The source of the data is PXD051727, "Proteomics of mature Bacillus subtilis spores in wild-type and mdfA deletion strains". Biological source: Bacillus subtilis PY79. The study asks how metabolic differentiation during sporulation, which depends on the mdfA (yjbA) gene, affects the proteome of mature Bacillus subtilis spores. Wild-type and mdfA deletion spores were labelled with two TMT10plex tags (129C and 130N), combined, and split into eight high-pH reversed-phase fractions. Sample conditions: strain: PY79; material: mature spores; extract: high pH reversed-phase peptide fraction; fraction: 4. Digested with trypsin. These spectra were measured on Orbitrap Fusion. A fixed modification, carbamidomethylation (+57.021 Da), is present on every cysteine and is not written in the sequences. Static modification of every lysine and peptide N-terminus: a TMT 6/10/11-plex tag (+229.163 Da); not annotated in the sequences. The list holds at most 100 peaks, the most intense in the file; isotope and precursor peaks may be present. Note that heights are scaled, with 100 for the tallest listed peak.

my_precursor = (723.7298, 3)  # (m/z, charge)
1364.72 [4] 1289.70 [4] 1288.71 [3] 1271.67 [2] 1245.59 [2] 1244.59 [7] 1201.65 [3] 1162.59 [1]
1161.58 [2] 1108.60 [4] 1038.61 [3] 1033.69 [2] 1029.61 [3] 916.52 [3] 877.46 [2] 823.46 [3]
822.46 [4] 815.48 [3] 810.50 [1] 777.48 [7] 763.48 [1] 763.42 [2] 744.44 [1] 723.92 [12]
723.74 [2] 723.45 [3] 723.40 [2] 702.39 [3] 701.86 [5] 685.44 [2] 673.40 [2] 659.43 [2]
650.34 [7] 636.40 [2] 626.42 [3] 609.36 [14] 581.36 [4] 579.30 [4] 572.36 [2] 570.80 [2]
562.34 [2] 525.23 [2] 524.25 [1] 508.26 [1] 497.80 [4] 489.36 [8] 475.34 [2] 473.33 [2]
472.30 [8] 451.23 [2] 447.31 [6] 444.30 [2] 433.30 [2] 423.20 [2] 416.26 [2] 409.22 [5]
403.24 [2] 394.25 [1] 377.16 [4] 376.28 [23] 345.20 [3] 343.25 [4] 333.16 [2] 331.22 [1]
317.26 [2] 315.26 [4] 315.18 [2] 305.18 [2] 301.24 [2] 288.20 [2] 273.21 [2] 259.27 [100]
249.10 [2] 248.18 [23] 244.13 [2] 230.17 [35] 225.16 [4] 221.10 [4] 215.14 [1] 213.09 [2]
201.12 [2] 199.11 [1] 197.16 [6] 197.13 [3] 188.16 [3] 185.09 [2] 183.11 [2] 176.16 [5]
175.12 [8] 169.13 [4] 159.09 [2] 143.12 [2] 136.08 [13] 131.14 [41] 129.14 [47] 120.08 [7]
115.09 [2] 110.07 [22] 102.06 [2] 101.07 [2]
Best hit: IEHPVYGDLTAAIQVGTR
Reliability: 90%
Runners-up: none in contention
Formula: C94[13C]4H158N25[15N]O29; Calculated mass: 2168.1793 Da; Backbone bonds with an ion: 11 of 17; Taxon: Bacillus subtilis
Annotated peaks:
129.14 → tag reporter
131.14 → tag reporter
230.17 → whole tag
110.07 → imm H
609.36 → b3
136.08 → imm Y
472.30 → b2
175.12 → y1
343.25 → b1
581.36 → a3
1364.72 → y13
315.26 → a1
815.48 → y8
916.52 → y9
1029.61 → y10
1201.65 → y12
315.18 → y3-H2O
305.18 → b3++
101.07 → imm Q
570.80 → b8++
102.06 → imm E
244.13 → internal TAA
673.40 → y6
444.30 → a2
403.24 → b5++
744.44 → y7